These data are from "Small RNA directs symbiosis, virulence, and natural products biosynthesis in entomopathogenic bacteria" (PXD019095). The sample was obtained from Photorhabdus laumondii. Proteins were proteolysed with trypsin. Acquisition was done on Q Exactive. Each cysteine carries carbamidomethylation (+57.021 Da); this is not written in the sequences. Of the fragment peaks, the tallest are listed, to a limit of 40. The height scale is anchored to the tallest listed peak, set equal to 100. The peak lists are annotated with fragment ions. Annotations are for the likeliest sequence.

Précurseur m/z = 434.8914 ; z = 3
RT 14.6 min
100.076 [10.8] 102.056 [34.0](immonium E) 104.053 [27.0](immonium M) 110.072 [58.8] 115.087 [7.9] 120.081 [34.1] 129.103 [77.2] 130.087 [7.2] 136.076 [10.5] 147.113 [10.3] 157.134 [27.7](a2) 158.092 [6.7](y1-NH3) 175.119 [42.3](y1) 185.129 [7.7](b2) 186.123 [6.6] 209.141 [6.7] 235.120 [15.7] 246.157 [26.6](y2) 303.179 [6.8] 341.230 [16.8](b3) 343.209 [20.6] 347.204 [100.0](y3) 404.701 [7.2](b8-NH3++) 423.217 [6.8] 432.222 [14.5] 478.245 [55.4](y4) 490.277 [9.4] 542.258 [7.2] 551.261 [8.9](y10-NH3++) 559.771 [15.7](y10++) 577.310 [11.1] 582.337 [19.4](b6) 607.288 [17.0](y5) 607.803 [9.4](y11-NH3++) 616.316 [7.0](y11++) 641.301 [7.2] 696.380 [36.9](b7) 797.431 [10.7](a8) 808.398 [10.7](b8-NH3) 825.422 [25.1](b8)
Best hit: ALRPSGNEMTAR
Confidence: high, 99%
Elemental formula: C52H91N19O18S | Theoretical neutral mass: 1301.6510 Da | Matched intensity: 61% | Backbone bonds with an ion: 9 of 11 | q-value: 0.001 | Protein match: FMN-dependent NADH:quinone oxidoreductase (azoR, Q7N511) | Position in protein: 58-69 | Organism: Photorhabdus laumondii | Observed mass: 1301.652 Da | Peptide ends: one end was not made by the enzyme | Stretches of unproven order: P4-G6